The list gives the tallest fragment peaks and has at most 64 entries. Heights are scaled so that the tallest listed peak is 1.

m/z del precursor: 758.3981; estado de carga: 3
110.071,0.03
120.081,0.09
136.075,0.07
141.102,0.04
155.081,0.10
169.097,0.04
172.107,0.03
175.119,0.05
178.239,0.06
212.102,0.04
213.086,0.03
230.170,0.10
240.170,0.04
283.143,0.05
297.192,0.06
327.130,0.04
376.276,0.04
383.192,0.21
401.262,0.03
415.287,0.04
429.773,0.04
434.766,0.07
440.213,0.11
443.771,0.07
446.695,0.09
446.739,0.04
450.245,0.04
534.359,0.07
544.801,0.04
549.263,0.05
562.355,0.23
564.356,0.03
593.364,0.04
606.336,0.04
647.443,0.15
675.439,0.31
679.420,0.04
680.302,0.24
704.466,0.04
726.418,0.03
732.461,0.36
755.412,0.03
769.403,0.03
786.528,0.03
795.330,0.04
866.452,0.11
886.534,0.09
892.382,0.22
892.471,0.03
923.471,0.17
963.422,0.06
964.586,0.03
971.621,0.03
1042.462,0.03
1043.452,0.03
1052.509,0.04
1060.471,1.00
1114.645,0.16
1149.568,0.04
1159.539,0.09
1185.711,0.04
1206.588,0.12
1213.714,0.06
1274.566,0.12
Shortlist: {"K[+229.1629]GFIGPGIDVPAPDMSTGER": "high"}
PTMs: a TMT 6/10/11-plex tag on K1; Calculated mass: 2272.1725 Da; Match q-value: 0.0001; Organism: Felis catus; Residues the ladder does not order: K1-G2, P6-G7, S16-E19
Ions assigned: 120.081 [imm F] | 141.102 [int(PA-28)] | 155.081 [int(GP)] | 169.097 [int(PA)] | 175.119 [y1] | 212.102 [int(GPG)] | 213.086 [int(PD)] | 230.170 [whole tag] | 383.192 [int(PGID)] | 415.287 [b2] | 434.766 [b7-18^2] | 443.771 [b7^2] | 446.695 [y8^2] | 534.359 [a3] | 549.263 [y5] | 562.355 [b3] | 647.443 [a4] | 675.439 [b4] | 680.302 [y6] | 704.466 [a5] | 732.461 [b5] | 795.330 [y7] | 886.534 [b7] | 892.382 [y8] | 963.422 [y9] | 1042.462 [y10-18] | 1043.452 [y10-17] | 1060.471 [y10] | 1114.645 [b9] | 1159.539 [y11] | 1185.711 [a10] | 1213.714 [b10] | 1274.566 [y12]

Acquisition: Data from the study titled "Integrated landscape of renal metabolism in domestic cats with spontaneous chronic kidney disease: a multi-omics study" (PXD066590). Organism(s): Felis catus. Conditions of this sample: material: kidney medulla. Digested with trypsin. Run on Orbitrap Fusion Lumos.